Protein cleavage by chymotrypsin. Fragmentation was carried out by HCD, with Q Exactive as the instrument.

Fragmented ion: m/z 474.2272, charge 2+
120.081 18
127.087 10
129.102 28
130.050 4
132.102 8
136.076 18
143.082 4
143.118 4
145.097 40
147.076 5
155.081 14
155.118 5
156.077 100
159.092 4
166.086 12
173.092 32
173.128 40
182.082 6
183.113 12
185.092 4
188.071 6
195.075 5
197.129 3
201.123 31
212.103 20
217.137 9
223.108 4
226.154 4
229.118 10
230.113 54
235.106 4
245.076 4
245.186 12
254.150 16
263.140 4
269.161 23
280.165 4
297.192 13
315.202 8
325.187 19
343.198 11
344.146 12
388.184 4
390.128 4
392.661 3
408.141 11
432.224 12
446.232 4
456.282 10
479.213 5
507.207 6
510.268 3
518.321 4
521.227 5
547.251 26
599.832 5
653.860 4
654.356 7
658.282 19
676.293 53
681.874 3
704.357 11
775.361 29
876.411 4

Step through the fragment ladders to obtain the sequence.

A precursor at m/z 474.2272 with charge 2+ means a neutral mass of 946.440 Da.

From the C-terminus, the y series, with water plus one proton (19.018) as its origin:
y1 156.077: +137.059 = H
y2 269.161: +113.084 = L/I
y3 432.224: +163.063 = Y
y4 547.251: +115.027 = D
y5 676.293: +129.042 = E
y6 775.361: +99.068 = V
y7 876.411: +101.050 = T
Going from the last y ion to the whole peptide (MH+): 71.04 = A

The matching peptide is ATVEDYLH; 946.440 Da is its calculated mass. The mass differences alone cannot distinguish L from I.

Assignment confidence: secure, 99%
Peak identities: 156.077 y1; 676.293 y5; 173.128 internal-TV-CO; 145.097 a2; 173.092 b2; 201.123 internal-TV; 775.361 y6; 547.251 y4; 269.161 y2; 658.282 y5-H2O; 136.076 imm. Y; 254.150 b3-H2O; 155.081 b2-H2O; 432.224 y3; 183.113 internal-TV-H2O; 344.146 internal-VED; 408.141 internal-EDY; 229.118 internal-VE; 507.207 internal-VEDY; 521.227 internal-EDYL; 388.184 y6²⁺; 245.076 internal-ED; 876.411 y7; 390.128 internal-EDY-H2O